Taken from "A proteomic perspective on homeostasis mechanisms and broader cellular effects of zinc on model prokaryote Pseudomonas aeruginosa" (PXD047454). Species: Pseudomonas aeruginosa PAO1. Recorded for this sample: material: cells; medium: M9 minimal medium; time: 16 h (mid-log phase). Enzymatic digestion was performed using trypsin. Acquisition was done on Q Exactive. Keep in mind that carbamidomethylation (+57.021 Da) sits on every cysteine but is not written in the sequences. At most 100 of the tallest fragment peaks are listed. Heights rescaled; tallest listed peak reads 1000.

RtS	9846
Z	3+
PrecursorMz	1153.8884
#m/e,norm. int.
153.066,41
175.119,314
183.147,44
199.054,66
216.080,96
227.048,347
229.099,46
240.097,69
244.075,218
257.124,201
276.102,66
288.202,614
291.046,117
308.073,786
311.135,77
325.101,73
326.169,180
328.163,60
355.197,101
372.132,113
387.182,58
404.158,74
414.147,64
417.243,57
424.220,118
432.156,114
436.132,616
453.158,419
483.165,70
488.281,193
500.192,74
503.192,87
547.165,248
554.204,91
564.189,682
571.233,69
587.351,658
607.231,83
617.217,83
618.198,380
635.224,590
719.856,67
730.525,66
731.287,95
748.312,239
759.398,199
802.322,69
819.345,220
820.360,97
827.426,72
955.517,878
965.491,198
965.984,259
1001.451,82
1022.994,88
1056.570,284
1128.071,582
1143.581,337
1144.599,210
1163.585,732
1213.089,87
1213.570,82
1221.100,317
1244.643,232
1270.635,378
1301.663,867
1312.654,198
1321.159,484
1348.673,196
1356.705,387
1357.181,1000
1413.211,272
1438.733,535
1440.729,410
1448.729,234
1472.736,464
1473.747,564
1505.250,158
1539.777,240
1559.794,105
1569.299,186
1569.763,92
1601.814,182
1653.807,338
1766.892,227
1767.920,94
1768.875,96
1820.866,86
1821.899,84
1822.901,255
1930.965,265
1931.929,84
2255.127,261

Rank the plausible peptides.
CM[Oxidation]QQALATVDAPIDYLNTHGTSTPVGDVAEIR (confidence 99%)

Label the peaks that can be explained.
955.52 y9; 1301.66 y13; 308.07 b2; 1163.59 y22(2+); 564.19 b4; 587.35 y5; 436.13 b3; 288.20 y2; 635.22 b5; 1128.07 y21(2+); 1438.73 y14; 1321.16 y25(2+); 618.20 b5-NH3; 1270.64 y24(2+); 1653.81 y16; 1143.58 y11; 1221.10 y23(2+); 175.12 y1; 1056.57 y10; 1413.21 y27(2+); 2255.13 y21; 547.17 b4-NH3; 1539.78 y15; 748.31 b6; 1448.73 y28(2+); 1244.64 y12; 1766.89 y17; 819.35 b7; 244.08 b2-CH4SO; 257.12 QQ internal; 759.40 y7; 965.49 y18(2+); 1312.65 y25-NH3(2+); 488.28 y4; 326.17 PID internal; 372.13 b3-CH4SO; 355.20 TPVG internal; 731.29 b6-NH3; 1022.99 y19(2+); 607.23 a5; 617.22 b5-H2O; 1001.45 b9-H2O; 500.19 b4-CH4SO; 404.16 M[Oxidation]QQ internal; 802.32 b7-NH3; 719.86 y14(2+); 276.10 M[Oxidation]Q internal; 328.16 QQA internal; 417.24 y3

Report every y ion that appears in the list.
y1, y2, y3, y4, y5, y7, y9, y10, y11, y12, y13, y14, y15, y16, y17, y18, y19, y21, y22, y23, y24, y25, y27 and y28.